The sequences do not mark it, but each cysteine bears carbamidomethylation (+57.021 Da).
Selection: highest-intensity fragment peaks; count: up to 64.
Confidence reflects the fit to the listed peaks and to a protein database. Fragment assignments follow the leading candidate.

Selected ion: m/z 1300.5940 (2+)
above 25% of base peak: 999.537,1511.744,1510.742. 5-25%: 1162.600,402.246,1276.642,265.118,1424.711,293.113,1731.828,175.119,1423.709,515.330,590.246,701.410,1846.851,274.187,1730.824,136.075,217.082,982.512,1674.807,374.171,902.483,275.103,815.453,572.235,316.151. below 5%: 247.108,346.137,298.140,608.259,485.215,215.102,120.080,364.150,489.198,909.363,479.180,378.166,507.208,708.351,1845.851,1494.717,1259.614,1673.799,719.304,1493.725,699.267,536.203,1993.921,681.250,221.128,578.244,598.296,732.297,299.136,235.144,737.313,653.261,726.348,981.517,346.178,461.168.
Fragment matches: 175.119 = y1 +R | 274.187 = y2 +V | 402.246 = y3 +Q | 515.330 = y4 +I | 701.410 = y5 +W | 815.453 = y6 +N | 902.483 = y7 +S | 999.537 = y8 +P | 1162.600 = y9 +Y | 1276.642 = y10 +N | 1423.709 = y11 +F | 1510.742 = y12 +S | 1673.799 = y13 +Y | 1730.824 = y14 +G | 1845.851 = y15 +D | 293.113 = b2 +EY | 507.208 = b4 +VD | 608.259 = b5 +T | 981.517 = y8-H2O | 982.512 = y8-NH3 | 1259.614 = y10-NH3 | 1493.725 = y12-NH3 | 275.103 = b2-H2O | 374.171 = b3-H2O | 489.198 = b4-H2O | 590.246 = b5-H2O | 737.313 = b6-H2O | 909.363 = b8-H2O | 265.118 = a2 | 215.102 = VD internal | 217.082 = DT internal | 298.140 = VDT-H2O internal | 299.136 = PSN internal | 316.151 = VDT internal | 346.137 = DTF-H2O internal | 364.150 = DTF internal | 378.166 = YVD internal | 479.180 = DTFD internal | 485.215 = PSNW internal | 598.296 = PSNWI internal | 120.080 = Imm-F | 136.075 = Imm-Y | 1424.711 = y11 M+1 | 1494.717 = y12-NH3 M+1 | 1511.744 = y12 M+1 | 1731.828 = y14 M+1
Suggested sequence: EYVDTFDGYSFNYPSNWIQVR (99%)
PTMs: none; Theoretical neutral mass: 2599.1656 Da; Precursor mass error: +3.0 ppm; Bonds covered: 18 of 20; Neutral mass: 2599.173 Da; Order not shown by the fragments: E1-Y2, V3-D4

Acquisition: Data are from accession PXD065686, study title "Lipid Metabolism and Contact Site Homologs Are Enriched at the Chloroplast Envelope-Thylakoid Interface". This one is from Lathyrus oleraceus. The digest was prepared with trypsin. MS/MS acquired on Orbitrap Eclipse.